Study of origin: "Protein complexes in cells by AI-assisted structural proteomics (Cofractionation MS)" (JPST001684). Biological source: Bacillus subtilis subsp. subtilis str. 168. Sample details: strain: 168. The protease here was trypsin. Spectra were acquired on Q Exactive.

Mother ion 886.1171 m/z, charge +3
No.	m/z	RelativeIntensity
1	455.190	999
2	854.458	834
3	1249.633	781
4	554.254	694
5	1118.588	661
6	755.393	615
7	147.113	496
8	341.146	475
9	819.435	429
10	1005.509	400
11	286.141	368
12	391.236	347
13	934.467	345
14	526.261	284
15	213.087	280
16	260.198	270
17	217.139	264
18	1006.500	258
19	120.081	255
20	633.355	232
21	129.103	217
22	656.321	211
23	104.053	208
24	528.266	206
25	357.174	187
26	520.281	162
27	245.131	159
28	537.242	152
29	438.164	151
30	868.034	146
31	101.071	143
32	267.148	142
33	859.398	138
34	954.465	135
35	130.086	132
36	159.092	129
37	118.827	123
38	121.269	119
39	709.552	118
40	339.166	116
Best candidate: N[Deamidated]GLLEQVVPDQNVMLADWLEMLK (95%)
Modified residues: deamidation on N1; Mass error: +0.2 ppm; Residues the ladder does not order: N1-L3, L4-E5, P9-V13
Identified fragments: 455.19 internal PDQN, 854.46 b8, 1249.63 y10, 554.25 internal PDQNV, 1118.59 y9, 755.39 b7, 147.11 y1, 341.15 internal PDQ, 819.44 y6, 1005.51 y8, 286.14 b3, 391.24 y3, 934.47 y7, 213.09 internal PD, 260.20 y2, 217.14 internal ML-28, 633.36 y5, 129.10 y1-18, 656.32 b6, 104.05 M immonium, 528.27 b5, 357.17 internal EQV, 520.28 y4, 245.13 internal ML, 101.07 Q immonium, 130.09 y1-17, 159.09 W immonium, 339.17 internal EQV-18